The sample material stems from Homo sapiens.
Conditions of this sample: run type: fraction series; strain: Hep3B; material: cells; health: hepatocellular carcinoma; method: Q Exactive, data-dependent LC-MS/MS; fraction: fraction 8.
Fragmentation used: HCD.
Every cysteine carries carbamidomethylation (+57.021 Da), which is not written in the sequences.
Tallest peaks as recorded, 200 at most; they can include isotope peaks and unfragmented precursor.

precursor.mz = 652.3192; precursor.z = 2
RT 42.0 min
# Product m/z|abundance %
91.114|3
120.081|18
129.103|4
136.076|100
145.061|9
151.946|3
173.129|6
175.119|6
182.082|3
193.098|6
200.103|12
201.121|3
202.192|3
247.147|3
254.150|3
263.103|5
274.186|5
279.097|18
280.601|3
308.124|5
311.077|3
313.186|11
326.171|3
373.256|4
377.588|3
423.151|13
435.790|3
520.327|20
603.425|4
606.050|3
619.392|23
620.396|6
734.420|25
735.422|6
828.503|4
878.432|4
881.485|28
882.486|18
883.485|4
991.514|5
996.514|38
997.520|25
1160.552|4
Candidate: SGYDFDVFVVR [very high, 99%]
Modifications: none
Formula: C61H86N14O18
Precursor error: -0.5 ppm
Matched intensity: 80%
Source protein: NADH dehydrogenase [ubiquinone] flavoprotein 1, mitochondrial (NDUFV1, P49821)
Protein positions: 189-199
Taxon: Homo sapiens
Ions assigned: 120.081 (Imm-F); 136.076 (Imm-Y); 145.061 (b2); 175.119 (y1); 263.103 (int DF); 274.186 (y2); 279.097 (int YD); 308.124 (b3); 373.256 (y3); 423.151 (b4); 520.327 (y4); 619.392 (y5); 620.396 (y5 M+1); 734.420 (y6); 735.422 (y6 M+1); 881.485 (y7); 882.486 (y7 M+1); 883.485 (y7 M+2); 996.514 (y8); 997.520 (y8 M+1)